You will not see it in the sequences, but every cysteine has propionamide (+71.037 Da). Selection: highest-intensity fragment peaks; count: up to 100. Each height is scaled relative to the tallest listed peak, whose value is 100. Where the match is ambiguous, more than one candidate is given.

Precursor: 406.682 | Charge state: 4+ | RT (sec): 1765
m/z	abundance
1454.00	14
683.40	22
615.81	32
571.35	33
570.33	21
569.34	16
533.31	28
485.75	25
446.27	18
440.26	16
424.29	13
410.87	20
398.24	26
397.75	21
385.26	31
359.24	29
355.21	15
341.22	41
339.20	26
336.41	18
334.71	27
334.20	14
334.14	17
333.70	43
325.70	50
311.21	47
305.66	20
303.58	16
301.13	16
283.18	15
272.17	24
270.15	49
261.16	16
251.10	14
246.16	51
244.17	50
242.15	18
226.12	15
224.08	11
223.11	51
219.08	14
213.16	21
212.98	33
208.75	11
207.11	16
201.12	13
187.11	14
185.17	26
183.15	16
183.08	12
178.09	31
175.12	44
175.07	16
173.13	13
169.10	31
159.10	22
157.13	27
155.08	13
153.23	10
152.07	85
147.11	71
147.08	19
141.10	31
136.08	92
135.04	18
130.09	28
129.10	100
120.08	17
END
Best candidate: MDM[+15.9949]PYHYHSSLAR
Certainty: moderate
Alternatives: M[+15.9949]DMPYHYHSSLAR, very weak
Neutral mass: 1622.699 Da
Assignments, assuming the first: immonium Y at 136.08 | y1+ at 175.12 | a2+ at 219.08 | y2+ at 246.16 | y3+ at 359.24 | y10+++ at 410.87 | y4+ at 446.27 | y8++ at 485.75 | y5+ at 533.31 | y10++ at 615.81

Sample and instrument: Sampled organism(s): Bos taurus. Sample conditions: strain: German Holstein; material: kidney cortex and medulla; medium: total mixed ration, 15% crude protein. The protease used was trypsin. MS/MS acquired on Q Exactive HF.